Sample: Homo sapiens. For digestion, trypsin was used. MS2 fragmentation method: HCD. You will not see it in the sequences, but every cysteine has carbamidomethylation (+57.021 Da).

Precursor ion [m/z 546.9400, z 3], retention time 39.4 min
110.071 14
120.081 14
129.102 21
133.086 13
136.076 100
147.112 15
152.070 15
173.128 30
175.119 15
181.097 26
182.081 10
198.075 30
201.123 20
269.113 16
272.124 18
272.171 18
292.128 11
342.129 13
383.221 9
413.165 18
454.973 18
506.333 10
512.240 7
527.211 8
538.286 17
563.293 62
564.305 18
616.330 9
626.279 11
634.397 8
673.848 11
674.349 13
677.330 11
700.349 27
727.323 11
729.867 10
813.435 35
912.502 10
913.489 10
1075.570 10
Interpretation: YQDGVYVLHPQYR with an M+1 precursor (fairly high, 90%)
PTMs: none; Chemical formula: C76H108N20O21; Organism: Homo sapiens
Peak annotations: 110.071 imm H, 136.076 imm Y, 175.119 y1, 272.124 DGV internal, 292.128 b2, 538.286 y8^2, 563.293 y4, 616.330 y10^2, 673.848 y11^2, 674.349 y11^2+i, 700.349 y5, 813.435 y6, 912.502 y7, 1075.570 y8